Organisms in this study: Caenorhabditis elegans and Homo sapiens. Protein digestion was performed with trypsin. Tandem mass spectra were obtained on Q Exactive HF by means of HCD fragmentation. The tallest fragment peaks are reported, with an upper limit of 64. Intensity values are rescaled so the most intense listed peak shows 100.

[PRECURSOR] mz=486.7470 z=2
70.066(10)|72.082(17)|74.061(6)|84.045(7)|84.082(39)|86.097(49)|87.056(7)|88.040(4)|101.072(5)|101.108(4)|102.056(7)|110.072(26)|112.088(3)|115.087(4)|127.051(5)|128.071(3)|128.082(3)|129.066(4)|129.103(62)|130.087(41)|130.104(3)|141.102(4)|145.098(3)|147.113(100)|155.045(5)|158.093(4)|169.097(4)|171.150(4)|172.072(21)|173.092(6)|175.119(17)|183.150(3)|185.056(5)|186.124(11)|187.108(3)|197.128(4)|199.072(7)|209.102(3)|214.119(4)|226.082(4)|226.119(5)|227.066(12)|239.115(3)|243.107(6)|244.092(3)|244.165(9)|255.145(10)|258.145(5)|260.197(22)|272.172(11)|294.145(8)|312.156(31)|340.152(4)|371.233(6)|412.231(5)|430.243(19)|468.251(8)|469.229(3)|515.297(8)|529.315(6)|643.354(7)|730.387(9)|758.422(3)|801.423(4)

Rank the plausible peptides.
{"GNASNVGTPR": "99%"}

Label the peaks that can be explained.
70.07 imm P | 72.08 imm V | 74.06 imm T | 87.06 imm N | 112.09 imm R-NH3 | 155.05 b2-NH3 | 158.09 y1-NH3 | 172.07 b2 | 175.12 y1 | 226.08 b3-NH3 | 243.11 b3 | 255.15 y2-NH3 | 258.15 VGT internal | 272.17 y2 | 412.23 y4-H2O | 430.24 y4 | 529.32 y5 | 643.35 y6 | 730.39 y7 | 801.42 y8

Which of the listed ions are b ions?
b2 and b3.

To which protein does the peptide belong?
Chromatin target of PRMT1 protein C-terminal domain-containing protein (aly-2, O62183, Caenorhabditis elegans), residues 40 to 49.

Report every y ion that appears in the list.
y1, y2, y4, y5, y6, y7 and y8.